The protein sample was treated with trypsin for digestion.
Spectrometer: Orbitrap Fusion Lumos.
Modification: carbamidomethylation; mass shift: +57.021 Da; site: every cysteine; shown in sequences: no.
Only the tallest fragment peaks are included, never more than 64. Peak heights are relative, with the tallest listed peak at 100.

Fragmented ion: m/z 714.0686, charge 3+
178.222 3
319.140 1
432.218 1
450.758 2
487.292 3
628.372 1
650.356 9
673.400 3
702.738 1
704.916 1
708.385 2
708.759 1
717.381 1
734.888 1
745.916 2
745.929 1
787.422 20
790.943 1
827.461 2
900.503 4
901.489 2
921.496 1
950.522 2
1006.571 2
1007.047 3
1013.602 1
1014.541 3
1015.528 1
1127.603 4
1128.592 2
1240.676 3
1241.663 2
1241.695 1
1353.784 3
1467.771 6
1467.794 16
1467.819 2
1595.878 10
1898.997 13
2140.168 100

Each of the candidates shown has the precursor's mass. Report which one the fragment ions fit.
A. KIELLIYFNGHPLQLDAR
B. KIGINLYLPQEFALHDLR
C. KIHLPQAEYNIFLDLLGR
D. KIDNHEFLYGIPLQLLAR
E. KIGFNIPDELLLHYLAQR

KIGFNIPDELLLHYLAQR, choice E.

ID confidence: 99%
Interpreted peaks: 787.422 is y6, 1467.794 is y12, 1898.997 is y16, 650.356 is y5, 1127.603 is b10, 900.503 is y7, 1014.541 is b9, 487.292 is y4, 1353.784 is b12, 1240.676 is b11, 673.400 is b6, 1006.571 is y17++, 827.461 is b14++, 708.385 is prec-NH3+++, 745.916 is b13++, 450.758 is y7++, 319.140 is int GFN, 628.372 is y10++, 790.943 is y13++, 1013.602 is y8, 921.496 is y15++